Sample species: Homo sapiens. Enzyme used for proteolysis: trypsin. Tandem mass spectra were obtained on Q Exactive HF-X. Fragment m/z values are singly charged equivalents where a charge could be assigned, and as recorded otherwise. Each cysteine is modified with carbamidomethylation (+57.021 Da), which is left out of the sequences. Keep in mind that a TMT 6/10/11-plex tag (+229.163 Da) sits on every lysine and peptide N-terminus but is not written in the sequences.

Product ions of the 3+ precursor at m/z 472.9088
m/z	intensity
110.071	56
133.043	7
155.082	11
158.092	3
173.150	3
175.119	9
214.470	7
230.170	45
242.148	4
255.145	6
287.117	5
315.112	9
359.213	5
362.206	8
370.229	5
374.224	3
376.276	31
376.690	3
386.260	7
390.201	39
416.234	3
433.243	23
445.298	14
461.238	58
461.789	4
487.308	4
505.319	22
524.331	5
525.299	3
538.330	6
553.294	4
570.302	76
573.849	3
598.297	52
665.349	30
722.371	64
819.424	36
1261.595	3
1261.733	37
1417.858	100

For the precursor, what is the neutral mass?
Evaluating 3 × (m/z − 1.00728) gives 1415.705 Da.

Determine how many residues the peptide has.
Residues: 8.

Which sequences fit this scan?
* CAHPGCEK [0.99]

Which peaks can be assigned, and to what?
* 376.276 = y(1)
* 505.319 = y(2)
* 665.349 = y(3)
* 722.371 = y(4)
* 819.424 = y(5)
* 390.201 = b(1)
* 461.238 = b(2)
* 598.297 = b(3)
* 376.690 = b(5) 2+
* 487.308 = y(2)-H2O
* 362.206 = a(1)
* 433.243 = a(2)
* 570.302 = a(3)
* 155.082 = int. PG
* 315.112 = int. PGC
* 110.071 = Imm-H
* 133.043 = Imm-C(cam)
* 230.170 = intact tag

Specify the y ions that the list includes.
y1, y2, y3, y4 and y5.